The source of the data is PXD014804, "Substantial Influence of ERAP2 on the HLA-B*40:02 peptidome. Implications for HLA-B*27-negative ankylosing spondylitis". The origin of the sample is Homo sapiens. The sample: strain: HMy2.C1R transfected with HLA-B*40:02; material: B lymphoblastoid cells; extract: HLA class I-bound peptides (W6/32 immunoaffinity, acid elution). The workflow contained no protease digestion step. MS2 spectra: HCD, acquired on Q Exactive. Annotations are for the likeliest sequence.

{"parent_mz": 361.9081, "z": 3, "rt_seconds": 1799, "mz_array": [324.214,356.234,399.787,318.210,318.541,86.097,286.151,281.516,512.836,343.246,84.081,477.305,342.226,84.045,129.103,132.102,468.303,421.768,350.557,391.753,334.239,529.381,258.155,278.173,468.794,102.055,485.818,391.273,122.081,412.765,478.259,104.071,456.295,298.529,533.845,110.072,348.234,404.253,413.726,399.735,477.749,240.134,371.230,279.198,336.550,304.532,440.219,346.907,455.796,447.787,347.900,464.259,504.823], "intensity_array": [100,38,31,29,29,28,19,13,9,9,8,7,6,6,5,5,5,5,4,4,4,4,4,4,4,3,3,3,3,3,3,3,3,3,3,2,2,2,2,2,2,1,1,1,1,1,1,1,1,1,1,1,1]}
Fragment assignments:
m/z 356.23: p-NH3+++
m/z 399.79: y6++
m/z 86.10: imm(L/I)
m/z 286.15: b2
m/z 343.25: y5++
m/z 84.08: imm(K-NH3)
m/z 84.05: imm(E-H2O)
m/z 132.10: y1
m/z 468.30: b7-NH3++
m/z 529.38: y4
m/z 258.16: a2
m/z 278.17: b4++
m/z 102.06: imm(E)
m/z 391.27: y6-NH3++
m/z 412.77: b6++
m/z 404.25: b6-NH3++
m/z 455.80: y7-NH3++
Best hit: RELRIRKL
Match confidence: 0.95
Modifications: none; Formula: C47H90N18O11; Error: -1.1 ppm; Explained intensity: 40%; Cleavages seen: 5 of 7; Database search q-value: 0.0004; Species: Homo sapiens